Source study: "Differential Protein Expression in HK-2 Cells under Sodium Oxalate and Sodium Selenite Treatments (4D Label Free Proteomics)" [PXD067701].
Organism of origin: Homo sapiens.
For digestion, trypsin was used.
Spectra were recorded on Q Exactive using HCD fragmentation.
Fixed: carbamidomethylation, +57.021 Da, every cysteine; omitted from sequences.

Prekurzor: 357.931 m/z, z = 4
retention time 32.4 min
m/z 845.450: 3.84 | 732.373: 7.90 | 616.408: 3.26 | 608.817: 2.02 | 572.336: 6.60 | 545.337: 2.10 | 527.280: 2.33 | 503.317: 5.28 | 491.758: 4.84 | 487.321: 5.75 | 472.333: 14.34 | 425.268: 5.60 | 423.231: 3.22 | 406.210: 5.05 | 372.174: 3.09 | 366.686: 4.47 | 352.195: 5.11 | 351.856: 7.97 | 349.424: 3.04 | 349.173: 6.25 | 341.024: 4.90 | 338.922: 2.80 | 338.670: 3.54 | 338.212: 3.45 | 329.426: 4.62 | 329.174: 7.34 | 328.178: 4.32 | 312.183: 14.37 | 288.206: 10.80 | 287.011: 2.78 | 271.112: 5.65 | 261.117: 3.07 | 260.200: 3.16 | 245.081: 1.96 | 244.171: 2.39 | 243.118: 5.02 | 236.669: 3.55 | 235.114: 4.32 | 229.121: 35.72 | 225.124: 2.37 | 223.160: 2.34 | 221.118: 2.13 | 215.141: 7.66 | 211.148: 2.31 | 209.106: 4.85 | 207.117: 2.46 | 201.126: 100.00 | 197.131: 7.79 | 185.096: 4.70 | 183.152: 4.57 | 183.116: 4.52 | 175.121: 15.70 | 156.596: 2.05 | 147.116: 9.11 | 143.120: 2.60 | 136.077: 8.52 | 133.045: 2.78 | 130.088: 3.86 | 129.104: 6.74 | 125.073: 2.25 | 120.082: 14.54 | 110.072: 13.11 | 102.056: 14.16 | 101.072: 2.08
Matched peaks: y1 175.121, y2 312.183, y2²⁺ 156.596, y3 425.268, y4 572.336, y5 732.373, y5²⁺ 366.686, y6 845.450, y6²⁺ 423.231, y7²⁺ 491.758, y7³⁺ 328.178, y8²⁺ 527.280, y8³⁺ 351.856, y9²⁺ 608.817, y9³⁺ 406.210, y10⁴⁺ 329.174, b6²⁺ 349.173, a2 185.096, YAH internal 372.174, immonium H 110.072, immonium F 120.082, immonium C(cam) 133.045, immonium Y 136.077, y10⁴⁺ isotope 329.426
Shortlist:
1) DPYAHICFLHR	confident, 99%
Modifications: only the fixed ones
Calculated mass: 1427.6768 Da
Taxon: Homo sapiens
Observed mass: 1427.695 Da
Order not fixed by the main ion series: none